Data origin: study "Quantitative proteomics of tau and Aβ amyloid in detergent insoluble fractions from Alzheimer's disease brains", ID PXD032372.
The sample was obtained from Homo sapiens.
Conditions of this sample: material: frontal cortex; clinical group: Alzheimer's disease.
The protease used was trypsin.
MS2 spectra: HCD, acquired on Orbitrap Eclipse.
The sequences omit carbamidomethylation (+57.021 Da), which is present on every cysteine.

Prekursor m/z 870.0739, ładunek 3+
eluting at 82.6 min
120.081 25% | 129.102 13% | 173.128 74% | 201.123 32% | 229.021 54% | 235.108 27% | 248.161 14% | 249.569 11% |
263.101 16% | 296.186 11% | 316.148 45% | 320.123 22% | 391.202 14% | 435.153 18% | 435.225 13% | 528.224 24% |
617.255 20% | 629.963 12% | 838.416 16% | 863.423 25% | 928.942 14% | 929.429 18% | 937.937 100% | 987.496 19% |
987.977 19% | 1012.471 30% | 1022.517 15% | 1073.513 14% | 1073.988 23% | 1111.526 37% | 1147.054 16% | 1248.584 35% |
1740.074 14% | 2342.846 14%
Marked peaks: 248.16: y2+ +TK, 1012.47: y9+, 1111.53: y10+ +V, 1248.58: y11+ +H, 937.94: y17++, 987.50: y18++ +V, 1073.51: y20++ +GD, 1147.05: y21++ +F, 201.12: b2+ +SL, 316.15: b3+ +D, 129.10: y1-H2O+, 928.94: y17-H2O++, 929.43: y17-NH3++, 617.26: b6-H2O+, 173.13: a2+, 235.11: internal-DF-CO, 263.10: internal-DF, 320.12: internal-DFG, 435.15: internal-DFGD, 120.08: Imm-F
Leading candidate: SLDFGDVPIDSDVHVSSTCSEITK (90%)
Formula: C110H174N28O43S
Error: -0.4 ppm
Matched intensity: 69%